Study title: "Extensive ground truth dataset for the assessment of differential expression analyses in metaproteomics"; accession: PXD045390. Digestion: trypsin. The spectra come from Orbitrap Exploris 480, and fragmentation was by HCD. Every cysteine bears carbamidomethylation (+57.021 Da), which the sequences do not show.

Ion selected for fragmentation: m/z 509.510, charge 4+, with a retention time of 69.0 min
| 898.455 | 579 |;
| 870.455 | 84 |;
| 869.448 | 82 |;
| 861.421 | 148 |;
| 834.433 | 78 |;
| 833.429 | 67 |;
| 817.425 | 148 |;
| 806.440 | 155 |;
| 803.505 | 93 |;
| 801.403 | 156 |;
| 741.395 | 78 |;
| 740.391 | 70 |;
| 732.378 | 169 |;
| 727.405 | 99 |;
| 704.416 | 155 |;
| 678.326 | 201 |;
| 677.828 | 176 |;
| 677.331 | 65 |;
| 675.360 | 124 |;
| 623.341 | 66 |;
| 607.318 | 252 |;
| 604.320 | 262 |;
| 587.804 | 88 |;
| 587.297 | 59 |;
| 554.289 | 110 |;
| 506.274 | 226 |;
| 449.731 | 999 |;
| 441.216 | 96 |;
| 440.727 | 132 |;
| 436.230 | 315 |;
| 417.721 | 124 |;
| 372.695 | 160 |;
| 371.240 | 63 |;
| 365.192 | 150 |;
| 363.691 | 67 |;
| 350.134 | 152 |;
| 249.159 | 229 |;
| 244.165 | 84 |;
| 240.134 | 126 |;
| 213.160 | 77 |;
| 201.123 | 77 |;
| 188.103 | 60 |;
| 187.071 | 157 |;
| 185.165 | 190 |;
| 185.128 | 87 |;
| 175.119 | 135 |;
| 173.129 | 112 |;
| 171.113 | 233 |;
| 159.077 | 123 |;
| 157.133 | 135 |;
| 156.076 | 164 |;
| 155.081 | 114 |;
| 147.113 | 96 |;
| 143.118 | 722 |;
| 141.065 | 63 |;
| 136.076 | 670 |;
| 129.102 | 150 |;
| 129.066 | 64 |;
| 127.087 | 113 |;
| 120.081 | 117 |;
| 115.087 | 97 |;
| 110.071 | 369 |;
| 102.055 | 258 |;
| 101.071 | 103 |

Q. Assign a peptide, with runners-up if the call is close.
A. NLHAPAAGEYLPGHTSMIR (0.99)

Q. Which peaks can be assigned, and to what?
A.
101.071: int. AG-CO
102.055: Imm-E
110.071: Imm-H
127.087: int. PG-CO
129.066: int. AG
136.076: Imm-Y
155.081: int. PG
159.077: int. GE-CO
175.119: y1
187.071: int. GE
240.134: int. APA
350.134: int. GEY
363.691: y6-H2O++
365.192: b3
372.695: y6++
436.230: b4
440.727: y8-H2O++
441.216: y8-NH3++
449.731: y8++
506.274: y4
587.297: b6-NH3
587.804: y10++
604.320: b6
607.318: y5
675.360: b7
732.378: b8
801.403: y7
833.429: a9
861.421: b9
898.455: y8

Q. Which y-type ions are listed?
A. y1, y4, y5, y6, y7, y8 and y10.

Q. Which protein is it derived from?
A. Succinatesemialdehyde dehydrogenase (RL4194, Q1MBK0, Rhizobium johnstonii), residues 117 to 135 (shared; other genes: 14).

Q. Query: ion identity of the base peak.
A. The ion at m/z 449.731 is y8++, corresponding to the last 8 residues (PGHTSMIR), charge 2+.

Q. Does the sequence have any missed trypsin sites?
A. Zero.